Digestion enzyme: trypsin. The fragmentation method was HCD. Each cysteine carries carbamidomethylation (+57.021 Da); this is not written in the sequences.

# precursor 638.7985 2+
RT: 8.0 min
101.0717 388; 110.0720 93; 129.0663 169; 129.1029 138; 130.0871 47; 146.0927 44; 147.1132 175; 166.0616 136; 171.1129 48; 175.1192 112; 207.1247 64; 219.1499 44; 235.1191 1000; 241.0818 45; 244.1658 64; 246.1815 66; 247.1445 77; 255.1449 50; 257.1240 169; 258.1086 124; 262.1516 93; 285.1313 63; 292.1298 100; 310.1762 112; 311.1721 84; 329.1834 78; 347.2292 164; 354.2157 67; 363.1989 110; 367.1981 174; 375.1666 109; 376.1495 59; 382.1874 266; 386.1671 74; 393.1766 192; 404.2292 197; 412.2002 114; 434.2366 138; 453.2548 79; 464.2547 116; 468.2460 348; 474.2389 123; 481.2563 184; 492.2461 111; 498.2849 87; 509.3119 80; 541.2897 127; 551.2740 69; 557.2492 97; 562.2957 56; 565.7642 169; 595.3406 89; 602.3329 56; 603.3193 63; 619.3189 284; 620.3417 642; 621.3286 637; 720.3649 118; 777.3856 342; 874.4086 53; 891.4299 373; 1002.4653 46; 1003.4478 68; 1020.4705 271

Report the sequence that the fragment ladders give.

Precursor: m/z 638.7985; charge: 2+; neutral mass: 1275.582 Da.

From a start of water plus a proton (19.018), the y ions read from the C-terminal end:
y1 175.1192: +156.1014 = R
y2 262.1516: +87.0324 = S
y3 363.1989: +101.0473 = T
y4 434.2366: +71.0377 = A
y5 562.2957: +128.0591 = Q
y6 619.3189: +57.0232 = G
y7 720.3649: +101.0460 = T
y8 777.3856: +57.0207 = G
y9 891.4299: +114.0443 = N
y10 1020.4705: +129.0406 = E
Beyond the last y ion, up to the whole peptide (MH+): 256.12 = a gap consistent with Q + Q

Starting from a proton (1.007), the b series reads from the N-terminus:
b(n) 129.0663: +128.0590 = possibly Q, or A + G (order not shown)
b(n) 257.1240: +128.0577 = Q
b(n) 386.1671: +129.0431 = E

Result: {128.0590}QENGTGQATSR, incomplete where a mass is shown.

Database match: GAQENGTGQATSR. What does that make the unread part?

GA accounts for the 128.0590 gap (calc. 128.059).
Its calculated mass is 1275.580 Da, and the precursor gives 1275.582.

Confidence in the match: almost certain, 99%
Matched peaks: 175.1192 = y1, 262.1516 = y2, 363.1989 = y3, 434.2366 = y4, 562.2957 = y5, 619.3189 = y6, 720.3649 = y7, 777.3856 = y8, 891.4299 = y9, 1020.4705 = y10, 129.0663 = b2, 257.1240 = b3, 386.1671 = b4, 874.4086 = y9-NH3, 1002.4653 = y10-H2O, 1003.4478 = y10-NH3, 565.7642 = y11-H2O 2+, 101.0717 = a2